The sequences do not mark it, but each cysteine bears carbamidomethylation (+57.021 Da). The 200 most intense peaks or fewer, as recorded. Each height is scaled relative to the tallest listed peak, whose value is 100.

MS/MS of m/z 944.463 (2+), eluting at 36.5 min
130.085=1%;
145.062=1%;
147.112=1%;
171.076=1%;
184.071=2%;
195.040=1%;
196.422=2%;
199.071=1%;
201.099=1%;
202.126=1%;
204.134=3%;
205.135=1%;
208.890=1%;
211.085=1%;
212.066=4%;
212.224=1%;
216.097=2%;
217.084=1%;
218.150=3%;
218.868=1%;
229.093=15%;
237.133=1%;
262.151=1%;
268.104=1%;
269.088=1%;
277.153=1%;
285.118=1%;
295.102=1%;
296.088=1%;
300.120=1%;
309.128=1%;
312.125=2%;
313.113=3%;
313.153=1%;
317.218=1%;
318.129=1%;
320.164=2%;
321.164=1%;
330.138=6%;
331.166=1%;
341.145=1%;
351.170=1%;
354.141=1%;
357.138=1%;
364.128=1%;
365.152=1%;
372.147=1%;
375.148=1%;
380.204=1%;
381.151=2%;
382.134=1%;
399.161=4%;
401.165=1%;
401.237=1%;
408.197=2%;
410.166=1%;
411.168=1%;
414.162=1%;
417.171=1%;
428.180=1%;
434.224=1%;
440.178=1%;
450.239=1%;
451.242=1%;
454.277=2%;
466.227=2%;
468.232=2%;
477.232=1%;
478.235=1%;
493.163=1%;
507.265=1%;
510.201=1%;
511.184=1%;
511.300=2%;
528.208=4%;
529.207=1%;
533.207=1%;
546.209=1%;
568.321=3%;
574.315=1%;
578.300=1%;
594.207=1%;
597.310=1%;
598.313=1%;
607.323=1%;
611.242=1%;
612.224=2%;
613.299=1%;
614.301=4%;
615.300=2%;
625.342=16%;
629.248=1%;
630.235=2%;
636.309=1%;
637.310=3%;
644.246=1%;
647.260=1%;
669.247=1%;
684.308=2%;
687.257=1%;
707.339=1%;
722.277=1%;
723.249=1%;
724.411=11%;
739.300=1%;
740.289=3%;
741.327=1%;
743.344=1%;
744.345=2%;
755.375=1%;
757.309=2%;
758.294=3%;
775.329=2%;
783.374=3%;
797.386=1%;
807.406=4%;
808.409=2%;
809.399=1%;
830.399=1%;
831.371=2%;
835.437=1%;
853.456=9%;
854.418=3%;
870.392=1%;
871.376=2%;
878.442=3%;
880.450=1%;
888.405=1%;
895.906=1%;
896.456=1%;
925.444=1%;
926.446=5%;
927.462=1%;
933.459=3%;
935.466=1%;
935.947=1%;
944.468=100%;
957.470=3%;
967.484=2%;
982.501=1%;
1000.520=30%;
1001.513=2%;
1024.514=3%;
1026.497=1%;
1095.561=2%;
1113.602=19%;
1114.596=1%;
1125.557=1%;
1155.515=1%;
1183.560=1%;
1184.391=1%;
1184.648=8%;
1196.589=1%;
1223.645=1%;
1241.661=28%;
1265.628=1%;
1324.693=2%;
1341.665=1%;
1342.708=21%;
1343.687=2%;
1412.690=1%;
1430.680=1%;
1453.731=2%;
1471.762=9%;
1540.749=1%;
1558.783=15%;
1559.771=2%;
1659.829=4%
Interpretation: NNTSETGAIFEVGGGHVAK
Estimated confidence: firm
PTMs: none
Chemical formula: C80H126N24O29
Calculated mass: 1886.9123 Da
Share of listed intensity explained: 74%
Cleavages seen: 17 of 18
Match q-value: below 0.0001
Protein match: Peroxisomal hydratase-dehydrogenase-epimerase (SMACR_09269, A0A8S8ZHD1)
Species: Sordaria macrospora
Measured neutral mass: 1886.911 Da
Order not shown by the fragments: none
Annotation: 944.468 is precursor++; 1000.520 is y10; 1241.661 is y13; 1342.708 is y14; 1113.602 is y11; 625.342 is y7; 229.093 is b2; 1558.783 is y16; 724.411 is y8; 853.456 is y9; 1471.762 is y15; 1184.648 is y12; 330.138 is b3; 212.066 is b2-NH3; 1659.829 is y17; 399.161 is b4-H2O; 528.208 is b5-H2O; 313.113 is b3-NH3; 758.294 is b8-NH3; 568.321 is y6; 878.442 is y18-H2O++; 218.150 is y2; 775.329 is b8; 1453.731 is y15-H2O; 454.277 is y4; 1324.693 is y14-H2O; 757.309 is b8-H2O; 511.300 is y5; 216.097 is int NT; 630.235 is b6-NH3; 871.376 is b9-NH3; 982.501 is y10-H2O; 647.260 is b6; 147.112 is y1; 317.218 is y3; 835.437 is y9-H2O; 870.392 is b9-H2O; 1223.645 is y13-H2O; 629.248 is b6-H2O; 935.947 is precursor-NH3++; 888.405 is b9; 300.120 is int TSE-H2O; 687.257 is b7-NH3; 417.171 is b4; 546.209 is b5; 318.129 is int TSE; 935.466 is precursor-H2O++; 130.085 is y1-NH3; 309.128 is int GGGH; 211.085 is b2-H2O; 237.133 is int HV; 201.099 is a2; 375.148 is int SETG; 529.207 is b5-H2O iso1

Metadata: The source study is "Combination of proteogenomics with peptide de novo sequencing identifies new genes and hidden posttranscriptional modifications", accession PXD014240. Species sampled: Sordaria macrospora. The sample: strain: R19027 (wild type); genotype: wild type; genome: PRJNA391581; material: mycelium; time: 7 days; medium: BMM liquid medium; method: trypsin digestion, pH 8. Proteolysis was carried out with trypsin.